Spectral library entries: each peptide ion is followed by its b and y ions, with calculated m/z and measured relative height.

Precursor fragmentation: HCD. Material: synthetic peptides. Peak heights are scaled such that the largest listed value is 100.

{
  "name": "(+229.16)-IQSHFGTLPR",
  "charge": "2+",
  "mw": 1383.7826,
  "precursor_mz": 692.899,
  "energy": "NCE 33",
  "mz_array": [175.119,272.172,343.254,385.256,421.740,450.250,471.313,500.774,543.325,557.316,558.345,690.393,695.404,827.452,842.472,899.494,914.484,1000.541,1042.543,1113.625],
  "intensity_array": [60,46,100,13,13,24,52,57,48,23,33,34,38,34,21,14,60,19,97,41],
  "annotation": ["y1","y2","b1","y3","b5++","b6++","b2","b7++","y5","b8++","b3","y6","b4","y7","b5","b6","y8","b7","y9","b8"]
}

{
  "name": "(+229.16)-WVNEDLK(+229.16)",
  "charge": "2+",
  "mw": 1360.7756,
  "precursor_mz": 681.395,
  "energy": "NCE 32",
  "mz_array": [376.276,416.250,489.360,515.318,604.387,629.361,733.429,758.403,847.472,873.430,946.541,986.514],
  "intensity_array": [35,67,100,35,22,14,13,15,40,67,41,11],
  "annotation": ["y1","b1","y2","b2","y3","b3","y4","b4","y5","b5","y6","b6"]
}

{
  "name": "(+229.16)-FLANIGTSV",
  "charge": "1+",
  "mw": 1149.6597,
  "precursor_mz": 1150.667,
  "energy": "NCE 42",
  "mz_array": [205.118,377.239,490.323,561.360,675.403,788.487,845.508],
  "intensity_array": [2,100,55,37,25,2,1],
  "annotation": ["y2","b1","b2","b3","b4","b5","b6"]
}

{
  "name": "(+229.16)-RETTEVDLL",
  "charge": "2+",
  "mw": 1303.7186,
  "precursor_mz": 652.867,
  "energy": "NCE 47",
  "mz_array": [132.102,245.186,359.208,386.271,423.730,473.264,515.314,530.777,616.362,717.409,790.419,846.452,945.520,1060.547],
  "intensity_array": [17,8,15,19,100,14,6,55,3,9,1,37,7,18],
  "annotation": ["y1","y2","b4++","b1","b5++","b6++","b2","b7++","b3","b4","y7","b5","b6","b7"]
}

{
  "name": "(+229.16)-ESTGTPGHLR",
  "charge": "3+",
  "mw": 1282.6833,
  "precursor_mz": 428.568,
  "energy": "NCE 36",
  "mz_array": [175.119,213.135,288.203,290.172,359.213,425.262,446.245,482.283,547.292,579.336,604.314,705.362],
  "intensity_array": [82,18,18,27,28,22,28,74,41,100,78,12],
  "annotation": ["y1","y3++","y2","y5++","b1","y3","b2","y4","b3","y5","b4","b5"]
}